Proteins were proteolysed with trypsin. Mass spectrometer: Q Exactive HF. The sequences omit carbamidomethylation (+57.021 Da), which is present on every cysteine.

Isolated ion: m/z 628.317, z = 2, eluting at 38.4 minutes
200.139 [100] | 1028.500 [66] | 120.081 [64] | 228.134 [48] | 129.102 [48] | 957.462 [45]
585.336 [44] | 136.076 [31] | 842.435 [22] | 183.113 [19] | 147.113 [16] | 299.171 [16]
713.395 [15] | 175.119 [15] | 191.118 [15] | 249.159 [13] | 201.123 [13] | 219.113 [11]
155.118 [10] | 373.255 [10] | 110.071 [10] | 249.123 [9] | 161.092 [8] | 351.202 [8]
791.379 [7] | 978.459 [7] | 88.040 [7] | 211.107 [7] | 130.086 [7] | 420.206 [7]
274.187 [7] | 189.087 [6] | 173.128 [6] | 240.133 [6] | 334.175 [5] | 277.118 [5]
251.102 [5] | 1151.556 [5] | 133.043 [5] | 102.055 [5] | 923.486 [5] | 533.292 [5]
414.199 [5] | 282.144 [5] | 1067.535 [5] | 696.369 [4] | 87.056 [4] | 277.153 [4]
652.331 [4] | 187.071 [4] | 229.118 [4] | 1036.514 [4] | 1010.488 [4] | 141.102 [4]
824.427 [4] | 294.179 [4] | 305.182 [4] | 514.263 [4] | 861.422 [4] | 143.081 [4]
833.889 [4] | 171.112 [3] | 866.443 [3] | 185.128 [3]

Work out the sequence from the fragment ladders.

A neutral mass of 1254.619 Da follows from the precursor at m/z 628.317 with charge 2+.

y ions in order from the C-terminus, measured from water plus a proton (19.018):
y1 175.119: +156.101 = R
y2 274.187: +99.068 = V
y3 373.255: +99.068 = V
y5 585.336: +212.081 = a gap that fits D + P (order open)
y6 713.395: +128.059 = Q
y7 842.435: +129.040 = E
y8 957.462: +115.027 = D
y9 1028.500: +71.038 = A
From: last y ion; to: whole peptide (MH+); difference: 227.13 = a gap that fits A + R, or L/I + N, or Q + V (order open)

Series: b; read from: N-terminus; start: a proton (1.007):
b2 228.134: +227.127 = a gap that fits A + R, or L/I + N, or Q + V (order open)
b3 299.171: +71.037 = A
b4 414.199: +115.028 = D

Together the steps give (227.127 Da)ADEQ(212.081 Da)VVR, with each open stretch written as its mass.

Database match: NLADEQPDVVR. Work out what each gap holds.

227.127 Da is NL, whose residues add up to 227.127.
212.081 Da is PD, whose residues add up to 212.080.
The peptide's calculated mass is 1254.620 Da.

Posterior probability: 0.99
Annotated peaks: 87.06 [a1], 88.04 [Imm-D], 102.06 [Imm-E], 175.12 [y1], 185.13 [internal-LA], 187.07 [internal-AD], 200.14 [a2], 211.11 [b2-NH3], 228.13 [b2], 274.19 [y2], 282.14 [b3-NH3], 299.17 [b3], 373.26 [y3], 414.20 [b4], 585.34 [y5], 696.37 [y6-NH3], 713.40 [y6], 824.43 [y7-H2O], 842.44 [y7], 957.46 [y8], 1010.49 [y9-H2O], 1028.50 [y9]